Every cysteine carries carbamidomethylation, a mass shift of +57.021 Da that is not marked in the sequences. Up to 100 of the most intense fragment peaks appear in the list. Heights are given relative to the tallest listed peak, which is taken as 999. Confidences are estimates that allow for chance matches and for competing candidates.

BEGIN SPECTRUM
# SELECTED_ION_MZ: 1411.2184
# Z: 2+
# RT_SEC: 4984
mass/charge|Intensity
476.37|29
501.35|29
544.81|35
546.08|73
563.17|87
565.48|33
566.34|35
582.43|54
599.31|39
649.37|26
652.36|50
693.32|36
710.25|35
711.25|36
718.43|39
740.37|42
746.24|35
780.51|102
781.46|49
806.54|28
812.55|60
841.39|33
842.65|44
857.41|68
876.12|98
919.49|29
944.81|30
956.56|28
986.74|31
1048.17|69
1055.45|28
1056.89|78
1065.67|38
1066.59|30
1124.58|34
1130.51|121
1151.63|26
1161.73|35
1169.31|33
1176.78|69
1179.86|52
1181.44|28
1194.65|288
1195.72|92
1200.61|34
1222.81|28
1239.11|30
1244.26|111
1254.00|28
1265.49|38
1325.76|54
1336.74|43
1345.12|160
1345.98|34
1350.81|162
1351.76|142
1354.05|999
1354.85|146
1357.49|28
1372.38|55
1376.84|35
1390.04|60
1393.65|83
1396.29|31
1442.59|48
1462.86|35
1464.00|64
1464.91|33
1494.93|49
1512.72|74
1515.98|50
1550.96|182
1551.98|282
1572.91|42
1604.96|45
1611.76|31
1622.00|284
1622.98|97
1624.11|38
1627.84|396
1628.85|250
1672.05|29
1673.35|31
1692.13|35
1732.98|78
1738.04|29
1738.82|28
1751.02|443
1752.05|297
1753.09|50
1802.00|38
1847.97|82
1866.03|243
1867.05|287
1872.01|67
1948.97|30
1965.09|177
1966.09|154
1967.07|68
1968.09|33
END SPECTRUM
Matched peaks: y5 at 565.48; y6 at 652.36; y8 at 780.51; y12 at 1194.65; y13 at 1350.81; y14 at 1464.00; y15 at 1550.96; y16 at 1622.00; y17 at 1751.02; y17^2 at 876.12; y18 at 1866.03; y19 at 1965.09; y21^2 at 1130.51; y25^2 at 1354.05; b5 at 563.17; b7 at 857.41; b8 at 956.56; b10 at 1200.61; b14 at 1627.84; b16 at 1872.01; y12-H2O at 1176.78; y16-NH3 at 1604.96; y17-H2O at 1732.98; y18-H2O at 1847.97; b6-NH3 at 693.32; y8 13C at 781.46; y12 13C at 1195.72; y13 13C at 1351.76; y14 13C at 1464.91; y16 13C at 1622.98; b14 13C at 1628.85; y17 13C at 1752.05; y18 13C at 1867.05; y19 13C at 1966.09
Call: DGYQVFFVDEASLRPFGIGASGTLFK
Chance of being right: 99%
PTMs: none; Chemical formula: C132H193N31O38; Monoisotopic mass: 2820.4123 Da; Mass error: +3.5 ppm; Backbone bonds with an ion: 14 of 25; Species: Trypanosoma brucei; Residues the ladder does not order: G2-V5, P15-F16, G17-I18, G19-A20, G22-K26

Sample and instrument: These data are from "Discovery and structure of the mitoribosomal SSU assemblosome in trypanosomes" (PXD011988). Source organism: Trypanosoma brucei brucei TREU927. Experimental condition: strain: TREU927; material: affinity-purified mitoribosomal small subunit assembly intermediate. The peptides result from digestion with trypsin. Instrument of acquisition: LTQ Orbitrap Elite. Fragments were measured at unit resolution, so match them within 0.5 m/z.